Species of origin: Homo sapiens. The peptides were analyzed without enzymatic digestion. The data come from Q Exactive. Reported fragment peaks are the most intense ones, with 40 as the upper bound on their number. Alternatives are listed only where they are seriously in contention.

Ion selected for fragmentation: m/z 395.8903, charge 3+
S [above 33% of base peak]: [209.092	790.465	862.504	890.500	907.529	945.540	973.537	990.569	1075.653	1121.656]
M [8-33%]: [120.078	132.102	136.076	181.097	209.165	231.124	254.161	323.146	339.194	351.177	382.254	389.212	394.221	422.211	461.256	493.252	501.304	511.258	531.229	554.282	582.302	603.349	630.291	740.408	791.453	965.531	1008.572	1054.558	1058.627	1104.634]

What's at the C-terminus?
L/I, that is, leucine or isoleucine.

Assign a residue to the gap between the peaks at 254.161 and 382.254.
The step is 128.093; lysine (K) has residue mass 128.095 and matches it.

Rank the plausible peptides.
RPKHFLQM[Oxidation]L - 98%

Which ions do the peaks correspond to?
Imm-F 120.078, y1 132.102, b2 254.161, b3 382.254, b4-H2O 501.304, y5-CH4SO 603.349, y6-CH4SO 740.408, b7-NH3 890.500, b7 907.529, b8 1054.558

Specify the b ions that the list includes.
b2, b3, b7 and b8.

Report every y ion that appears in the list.
y1.